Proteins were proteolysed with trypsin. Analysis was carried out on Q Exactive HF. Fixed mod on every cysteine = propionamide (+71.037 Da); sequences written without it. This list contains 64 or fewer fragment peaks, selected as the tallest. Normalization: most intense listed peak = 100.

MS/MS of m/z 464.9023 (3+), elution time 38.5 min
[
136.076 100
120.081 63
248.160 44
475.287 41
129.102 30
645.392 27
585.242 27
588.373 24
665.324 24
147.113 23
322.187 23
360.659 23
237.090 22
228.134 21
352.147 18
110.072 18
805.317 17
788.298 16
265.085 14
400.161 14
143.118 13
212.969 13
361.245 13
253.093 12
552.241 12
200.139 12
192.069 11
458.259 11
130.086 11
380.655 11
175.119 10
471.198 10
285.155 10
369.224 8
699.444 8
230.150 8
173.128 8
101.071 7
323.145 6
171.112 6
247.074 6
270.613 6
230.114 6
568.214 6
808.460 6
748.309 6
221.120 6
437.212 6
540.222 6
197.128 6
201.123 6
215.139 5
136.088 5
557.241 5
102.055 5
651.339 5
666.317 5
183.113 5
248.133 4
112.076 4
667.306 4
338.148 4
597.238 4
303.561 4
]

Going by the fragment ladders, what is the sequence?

Charge 3+ and m/z 464.9023 put the neutral mass of the precursor at 1391.685 Da.

y ladder as read from the C-terminus, with water plus a proton (19.018) as the base:
y1 147.113: +128.095 = K
y2 248.160: +101.047 = T
y3 361.245: +113.085 = L/I
y4 475.287: +114.042 = N
y5 588.373: +113.086 = L/I
y6 645.392: +57.019 = G
y7 808.460: +163.068 = Y
Whole peptide (MH+) minus the last y ion: 584.23 = a gap (residues unknown)

In the b series, reading runs from the N-terminus and begins at a proton (1.007):
b(n) 400.161: +399.154 = a gap (residues unknown)
b(n) 471.198: +71.037 = A
b(n) 585.242: +114.044 = N
b(n) 748.309: +163.067 = Y

Result: [399.154]ANYGLNLTK, incomplete where a mass is shown. L stands for leucine or isoleucine, which have the same mass.

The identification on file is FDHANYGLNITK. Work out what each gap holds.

Gap 399.154 -> FDH (399.154)
Whole peptide: calculated 1391.683 Da, measured 1391.685.

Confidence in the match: confident
Ion assignments:
147.113	y1
248.160	y2
361.245	y3
475.287	y4
588.373	y5
645.392	y6
808.460	y7
400.161	b3
471.198	b4
585.242	b5
748.309	b6
129.102	y1-H2O
130.086	y1-NH3
230.150	y2-H2O
458.259	y4-NH3
568.214	b5-NH3
788.298	b7-NH3
143.118	int. GL-CO
171.112	int. GL
197.128	int. IT-H2O
200.139	int. LN-CO
215.139	int. IT
228.134	int. LN
253.093	int. DH
285.155	int. GLN
323.145	int. HAN
110.072	immonium H
120.081	immonium F
136.076	immonium Y